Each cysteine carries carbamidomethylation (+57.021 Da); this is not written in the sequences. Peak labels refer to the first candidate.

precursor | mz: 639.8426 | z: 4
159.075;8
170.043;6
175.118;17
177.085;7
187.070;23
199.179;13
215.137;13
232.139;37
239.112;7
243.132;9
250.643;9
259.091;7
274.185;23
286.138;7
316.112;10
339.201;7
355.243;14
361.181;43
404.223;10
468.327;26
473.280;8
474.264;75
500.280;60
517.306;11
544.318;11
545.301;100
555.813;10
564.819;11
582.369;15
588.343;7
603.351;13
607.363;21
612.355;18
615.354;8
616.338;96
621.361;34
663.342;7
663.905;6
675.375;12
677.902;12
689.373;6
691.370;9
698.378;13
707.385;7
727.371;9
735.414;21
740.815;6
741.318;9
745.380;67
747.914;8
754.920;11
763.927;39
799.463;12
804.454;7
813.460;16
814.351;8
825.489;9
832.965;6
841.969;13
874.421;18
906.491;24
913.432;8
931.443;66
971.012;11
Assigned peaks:
545.30  y5
616.34  y6
474.26  y4
745.38  y7
931.44  y9
361.18  y3
763.93  b14 2+
232.14  y2
621.36  b11 2+
468.33  b4
906.49  b17 2+
187.07  int. GE
735.41  b13 2+
612.36  b11-H2O 2+
874.42  y8
175.12  y1
813.46  b15 2+
582.37  b5
355.24  b3
215.14  int. TI
841.97  b16 2+
677.90  b12 2+
754.92  b14-H2O 2+
971.01  b18 2+
564.82  b10 2+
555.81  b10-H2O 2+
316.11  int. GEE
727.37  y7-H2O
243.13  int. IQ(+0.98)
825.49  b7
913.43  y9-H2O
159.08  int. GE-CO
804.45  b15-H2O 2+
259.09  int. EE
286.14  int. IDG
832.97  b16-H2O 2+
What it could be:
- RVVINKDTTTIIDGVGEEAAIQ(+0.98)GR (very high, 99%)
Chemical formula: C108H186N32O39 | Share of listed intensity explained: 74% | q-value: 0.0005 | Neutral mass: 2555.341 Da

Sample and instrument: Enzyme: trypsin. Instrument: Orbitrap Fusion Lumos; fragmentation: HCD.